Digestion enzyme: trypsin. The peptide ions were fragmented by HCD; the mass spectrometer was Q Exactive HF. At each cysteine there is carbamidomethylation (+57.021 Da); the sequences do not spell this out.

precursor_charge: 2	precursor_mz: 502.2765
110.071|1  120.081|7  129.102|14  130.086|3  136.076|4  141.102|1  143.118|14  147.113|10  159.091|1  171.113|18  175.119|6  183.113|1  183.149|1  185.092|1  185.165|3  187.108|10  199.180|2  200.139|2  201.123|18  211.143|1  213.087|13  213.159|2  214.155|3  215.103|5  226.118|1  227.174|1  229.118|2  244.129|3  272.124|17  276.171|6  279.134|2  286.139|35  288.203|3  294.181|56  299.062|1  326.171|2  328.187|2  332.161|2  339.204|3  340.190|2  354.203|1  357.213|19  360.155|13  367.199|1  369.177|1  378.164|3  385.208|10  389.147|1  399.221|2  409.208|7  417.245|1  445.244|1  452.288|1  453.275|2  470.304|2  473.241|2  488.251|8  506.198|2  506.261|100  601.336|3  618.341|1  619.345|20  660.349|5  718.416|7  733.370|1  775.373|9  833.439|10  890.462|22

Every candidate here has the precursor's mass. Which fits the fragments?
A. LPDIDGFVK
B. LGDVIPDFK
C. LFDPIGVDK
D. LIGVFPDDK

Chosen: B (LGDVIPDFK). Ion matches (b and y): 4 for A, 11 for B, 3 for C and 3 for D.

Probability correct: 99%
Explained peaks: 506.261 y4; 294.181 y2; 286.139 b3; 890.462 y8; 619.345 y5; 357.213 a4; 171.113 b2; 272.124 GDV internal; 143.118 a2; 129.102 y1-H2O; 213.087 PD internal; 360.155 PDF internal; 385.208 b4; 187.108 DV-CO internal; 833.439 y7; 147.113 y1; 488.251 y4-H2O; 120.081 imm. F; 409.208 y3; 718.416 y6; 276.171 y2-H2O; 215.103 DV internal; 130.086 y1-NH3; 601.336 y5-H2O; 185.165 VI-CO internal; 213.159 VI internal; 326.171 IPD internal; 328.187 DVI internal; 473.241 IPDF internal; 185.092 PD-CO internal; 183.149 IP-CO internal; 211.143 IP internal; 367.199 b4-H2O